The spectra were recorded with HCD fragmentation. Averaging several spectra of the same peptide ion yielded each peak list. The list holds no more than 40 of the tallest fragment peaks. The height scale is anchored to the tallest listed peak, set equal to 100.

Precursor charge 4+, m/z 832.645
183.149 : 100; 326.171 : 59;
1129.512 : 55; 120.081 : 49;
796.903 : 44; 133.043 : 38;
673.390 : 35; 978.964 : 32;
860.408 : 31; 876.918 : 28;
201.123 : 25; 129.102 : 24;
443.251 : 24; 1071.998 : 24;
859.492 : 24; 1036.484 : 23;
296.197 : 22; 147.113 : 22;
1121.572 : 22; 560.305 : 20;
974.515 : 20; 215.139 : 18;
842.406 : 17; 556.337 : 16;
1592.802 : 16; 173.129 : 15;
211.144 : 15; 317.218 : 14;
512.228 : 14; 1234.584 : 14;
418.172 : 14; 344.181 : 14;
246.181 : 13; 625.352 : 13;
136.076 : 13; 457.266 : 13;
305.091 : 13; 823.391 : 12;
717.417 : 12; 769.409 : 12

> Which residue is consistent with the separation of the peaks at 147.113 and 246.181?
Between the peaks lies a gap of 99.068, matching valine (V), for which the residue mass is 99.068.

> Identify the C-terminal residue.
Residue: lysine (K).

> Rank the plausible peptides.
VTLELSGC(+57.02)PIDADGFC(+57.02)PMDKFDSVLNEAVK
Reliability: confident

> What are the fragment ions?
imm. F	120.081
y1-H2O+	129.102
imm. C(cam)	133.043
y1+	147.113
a2+	173.129
internal PI-CO	183.149
b2+	201.123
internal PI	211.144
internal TL	215.139
y2+	246.181
b3-H2O+	296.197
internal SGC(+57.02)	305.091
y3+	317.218
internal PID	326.171
internal TLE	344.181
internal LSGC(+57.02)	418.172
b4+	443.251
internal TLEL	457.266
b5+	556.337
y5+	560.305
y11++	625.352
y6+	673.390
y14++	796.903
y22+++	823.391
b8-H2O+	842.406
y8+	859.492
b8+	860.408
y15++	876.918
y9+	974.515
y17++	978.964
y18++	1036.484
y19++	1071.998
y10+	1121.572
y20++	1129.512
y22++	1234.584
y14+	1592.802

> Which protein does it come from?
Glucose-1-phosphatase (agp, P19926), residues 384 to 413.

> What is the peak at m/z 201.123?
At m/z 201.123 the ion is b2+, which denotes the first 2 residues (VT), charge 1+.

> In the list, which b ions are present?
b2, b4, b5 and b8.

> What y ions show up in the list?
y1, y2, y3, y5, y6, y8, y9, y10, y11, y14, y15, y17, y18, y19, y20 and y22.